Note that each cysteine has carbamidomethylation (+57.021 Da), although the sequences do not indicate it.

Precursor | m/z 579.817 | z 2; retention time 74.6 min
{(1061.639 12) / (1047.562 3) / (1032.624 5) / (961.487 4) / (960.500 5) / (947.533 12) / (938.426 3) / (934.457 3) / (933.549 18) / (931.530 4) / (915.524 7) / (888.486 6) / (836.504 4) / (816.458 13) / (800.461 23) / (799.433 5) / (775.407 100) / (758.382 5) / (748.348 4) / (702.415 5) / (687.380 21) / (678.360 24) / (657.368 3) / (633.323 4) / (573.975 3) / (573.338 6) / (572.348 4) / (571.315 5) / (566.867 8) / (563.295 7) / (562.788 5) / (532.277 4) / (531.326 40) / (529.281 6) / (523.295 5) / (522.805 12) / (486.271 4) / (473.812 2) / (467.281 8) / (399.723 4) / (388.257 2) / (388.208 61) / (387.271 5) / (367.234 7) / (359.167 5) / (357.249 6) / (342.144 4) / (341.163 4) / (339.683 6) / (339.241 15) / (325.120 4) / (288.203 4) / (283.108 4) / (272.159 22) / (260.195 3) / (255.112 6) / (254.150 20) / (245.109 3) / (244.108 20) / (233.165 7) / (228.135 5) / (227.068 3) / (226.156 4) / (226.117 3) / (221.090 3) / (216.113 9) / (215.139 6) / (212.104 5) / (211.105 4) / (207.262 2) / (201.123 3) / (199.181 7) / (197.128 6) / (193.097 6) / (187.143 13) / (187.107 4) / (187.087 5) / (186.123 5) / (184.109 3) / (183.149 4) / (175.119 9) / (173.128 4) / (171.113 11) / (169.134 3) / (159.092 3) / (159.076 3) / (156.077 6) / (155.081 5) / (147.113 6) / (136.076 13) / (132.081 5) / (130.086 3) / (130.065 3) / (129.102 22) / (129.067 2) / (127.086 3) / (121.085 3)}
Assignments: y1 175.119 | a2 184.109 | b2 212.104 | y2 288.203 | b3-H2O 341.163 | b3-NH3 342.144 | b3 359.167 | y3 387.271 | y9^2+ 522.805 | precursor-NH3^2+ 571.315 | y5 573.338 | y6 687.380 | y7 800.461 | y8 947.533
Best hit: NPFLNGEVIR
Confidence in the match: highly likely
Other contenders: nothing close
PTMs: none; Explained intensity: 15%; Backbone bonds with an ion: 8 of 9; Specificity: one end was not made by the enzyme; Residues whose order the peaks leave open: G6-E7

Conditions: This one is from Cricetulus griseus. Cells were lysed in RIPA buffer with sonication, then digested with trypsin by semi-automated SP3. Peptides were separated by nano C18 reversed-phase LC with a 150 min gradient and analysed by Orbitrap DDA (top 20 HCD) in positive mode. The sample: strain: CHO-K1 (monoclonal antibody producing); material: cells; medium: SFM-II; treatment: 37 °C (no shift). Enzyme: trypsin. The mass spectrometer used was Orbitrap Eclipse, with HCD as the fragmentation method.